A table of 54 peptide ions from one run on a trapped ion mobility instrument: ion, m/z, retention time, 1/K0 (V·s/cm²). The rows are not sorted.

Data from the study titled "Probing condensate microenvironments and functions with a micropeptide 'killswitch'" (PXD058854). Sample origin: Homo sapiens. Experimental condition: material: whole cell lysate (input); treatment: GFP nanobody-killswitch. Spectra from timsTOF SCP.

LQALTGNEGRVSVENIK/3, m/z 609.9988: 28.9 min, 1/K0 0.902
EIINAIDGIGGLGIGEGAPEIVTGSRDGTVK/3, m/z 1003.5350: 51.7 min, 1/K0 1.184
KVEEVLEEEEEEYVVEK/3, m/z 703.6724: 34.9 min, 1/K0 0.941
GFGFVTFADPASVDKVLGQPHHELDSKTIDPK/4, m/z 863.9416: 50.7 min, 1/K0 1.049
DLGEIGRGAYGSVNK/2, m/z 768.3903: 26.7 min, 1/K0 1.044
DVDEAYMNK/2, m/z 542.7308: 17.4 min, 1/K0 0.857
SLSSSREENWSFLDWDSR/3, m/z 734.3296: 46.1 min, 1/K0 0.878
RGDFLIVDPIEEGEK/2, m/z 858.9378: 41.5 min, 1/K0 1.083
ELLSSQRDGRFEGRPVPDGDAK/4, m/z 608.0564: 22.0 min, 1/K0 0.923
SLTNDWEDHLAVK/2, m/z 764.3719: 34.5 min, 1/K0 1.051
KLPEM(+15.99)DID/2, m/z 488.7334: 30.5 min, 1/K0 0.806
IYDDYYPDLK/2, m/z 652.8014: 33.0 min, 1/K0 0.958
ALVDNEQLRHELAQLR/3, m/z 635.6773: 38.9 min, 1/K0 0.894
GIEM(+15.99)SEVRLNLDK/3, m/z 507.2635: 35.7 min, 1/K0 0.804
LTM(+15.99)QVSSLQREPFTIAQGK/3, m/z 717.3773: 40.6 min, 1/K0 0.898
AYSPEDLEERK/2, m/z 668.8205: 19.4 min, 1/K0 0.948
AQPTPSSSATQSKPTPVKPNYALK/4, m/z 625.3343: 20.7 min, 1/K0 0.936
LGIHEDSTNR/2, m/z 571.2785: 13.1 min, 1/K0 0.879
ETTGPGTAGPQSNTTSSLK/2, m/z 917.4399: 16.9 min, 1/K0 1.104
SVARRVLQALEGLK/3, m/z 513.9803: 41.9 min, 1/K0 0.815
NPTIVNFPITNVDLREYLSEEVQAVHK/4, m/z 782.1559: 56.3 min, 1/K0 0.988
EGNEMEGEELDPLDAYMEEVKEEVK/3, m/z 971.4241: 53.9 min, 1/K0 1.131
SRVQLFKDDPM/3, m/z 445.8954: 30.7 min, 1/K0 0.744
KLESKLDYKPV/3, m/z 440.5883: 20.8 min, 1/K0 0.690
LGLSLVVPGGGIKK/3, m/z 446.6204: 40.0 min, 1/K0 0.795
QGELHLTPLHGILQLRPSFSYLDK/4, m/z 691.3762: 49.2 min, 1/K0 0.931
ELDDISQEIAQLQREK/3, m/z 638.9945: 43.1 min, 1/K0 0.917
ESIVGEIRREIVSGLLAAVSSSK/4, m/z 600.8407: 62.9 min, 1/K0 0.835
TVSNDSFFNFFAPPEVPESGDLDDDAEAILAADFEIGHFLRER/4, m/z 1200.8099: 63.5 min, 1/K0 1.033
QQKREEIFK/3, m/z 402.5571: 13.7 min, 1/K0 0.681
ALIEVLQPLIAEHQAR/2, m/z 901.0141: 49.3 min, 1/K0 1.135
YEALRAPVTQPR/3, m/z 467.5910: 22.5 min, 1/K0 0.788
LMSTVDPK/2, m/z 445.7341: 17.7 min, 1/K0 0.797
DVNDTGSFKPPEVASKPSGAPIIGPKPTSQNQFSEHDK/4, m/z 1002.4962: 32.0 min, 1/K0 1.207
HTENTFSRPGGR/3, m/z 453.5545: 11.5 min, 1/K0 0.747
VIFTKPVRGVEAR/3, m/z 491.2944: 21.5 min, 1/K0 0.848
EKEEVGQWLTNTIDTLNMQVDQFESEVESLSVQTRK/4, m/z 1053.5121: 64.0 min, 1/K0 1.145
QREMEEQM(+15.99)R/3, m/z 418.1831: 11.8 min, 1/K0 0.727
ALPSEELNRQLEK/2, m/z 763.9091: 25.8 min, 1/K0 1.067
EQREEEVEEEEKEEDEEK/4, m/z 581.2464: 13.6 min, 1/K0 0.869
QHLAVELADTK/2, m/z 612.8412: 23.5 min, 1/K0 0.930
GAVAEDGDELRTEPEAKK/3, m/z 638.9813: 16.0 min, 1/K0 0.894
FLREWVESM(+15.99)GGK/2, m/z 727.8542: 29.1 min, 1/K0 1.014
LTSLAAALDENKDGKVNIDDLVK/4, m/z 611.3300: 43.7 min, 1/K0 0.916
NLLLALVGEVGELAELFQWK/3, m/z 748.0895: 66.4 min, 1/K0 1.024
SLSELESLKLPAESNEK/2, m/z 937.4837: 38.9 min, 1/K0 1.195
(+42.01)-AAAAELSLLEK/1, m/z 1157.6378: 49.0 min, 1/K0 1.427
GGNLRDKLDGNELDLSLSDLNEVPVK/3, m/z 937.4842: 45.6 min, 1/K0 1.032
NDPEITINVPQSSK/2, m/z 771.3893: 30.7 min, 1/K0 1.023
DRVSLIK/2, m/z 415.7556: 18.4 min, 1/K0 0.770
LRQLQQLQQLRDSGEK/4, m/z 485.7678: 26.1 min, 1/K0 0.810
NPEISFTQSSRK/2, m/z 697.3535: 20.5 min, 1/K0 1.006
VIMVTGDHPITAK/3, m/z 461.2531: 25.0 min, 1/K0 0.803
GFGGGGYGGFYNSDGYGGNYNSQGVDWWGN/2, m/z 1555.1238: 51.9 min, 1/K0 1.404